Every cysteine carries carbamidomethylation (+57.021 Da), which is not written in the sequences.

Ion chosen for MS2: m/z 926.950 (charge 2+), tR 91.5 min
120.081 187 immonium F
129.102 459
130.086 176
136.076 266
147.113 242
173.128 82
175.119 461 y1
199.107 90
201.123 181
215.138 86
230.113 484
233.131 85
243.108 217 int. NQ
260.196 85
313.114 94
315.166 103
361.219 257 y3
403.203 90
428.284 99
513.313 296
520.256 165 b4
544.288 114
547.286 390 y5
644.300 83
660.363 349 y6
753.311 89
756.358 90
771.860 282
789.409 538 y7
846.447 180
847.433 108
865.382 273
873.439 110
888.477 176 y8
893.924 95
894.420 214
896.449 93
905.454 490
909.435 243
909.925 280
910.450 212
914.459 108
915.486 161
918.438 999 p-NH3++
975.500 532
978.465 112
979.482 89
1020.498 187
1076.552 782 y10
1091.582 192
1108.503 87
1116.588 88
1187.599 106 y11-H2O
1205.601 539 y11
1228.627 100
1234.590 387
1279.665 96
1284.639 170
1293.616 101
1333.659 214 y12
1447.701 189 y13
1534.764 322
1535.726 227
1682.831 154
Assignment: (carb)-KFSNQETSVEIGESVR - 98%
PTMs: carbamylation on the N-terminus
Calculated monoisotopic mass: 1851.8963 Da
Cleavages seen: 10 of 15
Protein match: Ribose-phosphate pyrophosphokinase 2 (PRPS2, P11908)
Residues: 34-49
Neutral mass: 1851.885 Da
Stretches of unproven order: K1-S3, T7-S8, G12-E13, S14-V15

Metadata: Species sampled: Homo sapiens. Sample details: run type: fraction series; strain: HEK293; material: cells; dose: 250 µg peptide; fraction: 02. Peptides were generated by digestion with trypsin. The method of fragmentation was HCD.